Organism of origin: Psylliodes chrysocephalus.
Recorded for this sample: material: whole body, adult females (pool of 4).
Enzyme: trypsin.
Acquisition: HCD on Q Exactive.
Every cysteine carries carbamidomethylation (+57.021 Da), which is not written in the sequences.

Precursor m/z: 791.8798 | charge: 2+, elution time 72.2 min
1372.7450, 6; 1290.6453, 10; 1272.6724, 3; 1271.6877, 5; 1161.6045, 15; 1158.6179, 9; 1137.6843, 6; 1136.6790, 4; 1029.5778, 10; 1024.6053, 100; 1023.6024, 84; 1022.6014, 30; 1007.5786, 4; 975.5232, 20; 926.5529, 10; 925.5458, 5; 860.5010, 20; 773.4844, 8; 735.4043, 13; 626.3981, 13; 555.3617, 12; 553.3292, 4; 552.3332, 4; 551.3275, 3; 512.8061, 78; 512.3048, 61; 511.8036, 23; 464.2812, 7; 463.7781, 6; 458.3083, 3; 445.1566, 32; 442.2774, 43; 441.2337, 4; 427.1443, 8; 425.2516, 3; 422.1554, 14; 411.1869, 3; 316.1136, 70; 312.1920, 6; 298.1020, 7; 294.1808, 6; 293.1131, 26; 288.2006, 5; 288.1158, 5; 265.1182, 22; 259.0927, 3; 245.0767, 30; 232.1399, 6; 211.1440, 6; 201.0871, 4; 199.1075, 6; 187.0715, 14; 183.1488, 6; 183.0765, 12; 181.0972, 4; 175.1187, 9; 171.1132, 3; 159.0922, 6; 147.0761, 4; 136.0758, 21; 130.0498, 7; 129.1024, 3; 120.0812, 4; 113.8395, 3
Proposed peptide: YEEWDSFALPIGR (prob. 99%)
Molecular formula: C74H103N17O22
Calculated mass: 1581.7464 Da
Intensity explained: 25%
Taxon: Psylliodes chrysocephalus
Observed mass: 1581.745 Da
Annotation:
1372.7450, 6 ?; 1290.6453, 10 y11; 1272.6724, 3 ?; 1271.6877, 5 ?; 1161.6045, 15 y10; 1158.6179, 9 ?; 1137.6843, 6 ?; 1136.6790, 4 ?; 1029.5778, 10 ?; 1024.6053, 100 ?; 1023.6024, 84 ?; 1022.6014, 30 ?; 1007.5786, 4 ?; 975.5232, 20 y9; 926.5529, 10 ?; 925.5458, 5 ?; 860.5010, 20 y8; 773.4844, 8 ?; 735.4043, 13 ?; 626.3981, 13 y6; 555.3617, 12 y5; 553.3292, 4 ?; 552.3332, 4 ?; 551.3275, 3 ?; 512.8061, 78 ?; 512.3048, 61 ?; 511.8036, 23 ?; 464.2812, 7 ?; 463.7781, 6 ?; 458.3083, 3 ?; 445.1566, 32 ?; 442.2774, 43 y4; 441.2337, 4 ?; 427.1443, 8 ?; 425.2516, 3 y4-NH3; 422.1554, 14 b3; 411.1869, 3 ?; 316.1136, 70 ?; 312.1920, 6 ?; 298.1020, 7 ?; 294.1808, 6 ?; 293.1131, 26 b2; 288.2006, 5 ?; 288.1158, 5 ?; 265.1182, 22 a2; 259.0927, 3 ?; 245.0767, 30 ?; 232.1399, 6 y2; 211.1440, 6 ?; 201.0871, 4 ?; 199.1075, 6 ?; 187.0715, 14 ?; 183.1488, 6 ?; 183.0765, 12 ?; 181.0972, 4 ?; 175.1187, 9 y1; 171.1132, 3 ?; 159.0922, 6 immonium W; 147.0761, 4 ?; 136.0758, 21 immonium Y; 130.0498, 7 ?; 129.1024, 3 ?; 120.0812, 4 immonium F; 113.8395, 3 ?